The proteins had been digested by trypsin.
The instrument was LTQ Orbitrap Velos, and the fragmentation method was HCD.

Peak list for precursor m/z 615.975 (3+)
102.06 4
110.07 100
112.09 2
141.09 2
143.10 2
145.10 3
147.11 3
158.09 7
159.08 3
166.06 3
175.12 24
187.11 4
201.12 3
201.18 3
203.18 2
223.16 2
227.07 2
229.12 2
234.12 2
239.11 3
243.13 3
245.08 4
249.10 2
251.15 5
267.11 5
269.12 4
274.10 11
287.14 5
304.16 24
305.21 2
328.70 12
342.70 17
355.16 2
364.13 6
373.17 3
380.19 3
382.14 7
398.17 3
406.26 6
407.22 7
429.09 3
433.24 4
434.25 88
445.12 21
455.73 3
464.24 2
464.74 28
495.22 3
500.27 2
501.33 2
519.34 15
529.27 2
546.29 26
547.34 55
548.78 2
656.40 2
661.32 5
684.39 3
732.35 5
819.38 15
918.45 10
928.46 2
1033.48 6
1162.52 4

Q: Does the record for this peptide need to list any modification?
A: Yes, modified as follows: an iTRAQ 8-plex tag on the N-terminus.

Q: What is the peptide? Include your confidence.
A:
#1 [iTRAQ8plex]-ELHEDVSADLEER (99%)

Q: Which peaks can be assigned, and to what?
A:
175.12  y1
304.16  y2
546.29  y4
661.32  y5
732.35  y6
819.38  y7
918.45  y8
1033.48  y9
1162.52  y10
434.25  b1
547.34  b2
684.39  b3
342.70  b3++
407.22  b4++
928.46  b5
464.74  b5++
158.09  y1-NH3
287.14  y2-NH3
455.73  b5-H2O++
548.78  b7-H2O++
406.26  a1
519.34  a2
656.40  a3
159.08  int SA
187.11  int VS
201.12  int DL-CO
223.16  int LH-CO
227.07  int ED-H2O
229.12  int DL
239.11  int HE-CO
243.13  int LE
245.08  int ED
249.10  int HE-H2O
251.15  int LH
267.11  int HE
274.10  int SAD
364.13  int HED-H2O
373.17  int DVSA
380.19  int LHE
382.14  int HED
495.22  int LHED
102.06  immonium E
110.07  immonium H
112.09  immonium R-NH3
305.21  whole tag

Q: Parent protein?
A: Gem-associated protein 5 (Gemin5, D3ZGD0, Rattus norvegicus), residues 877 to 889.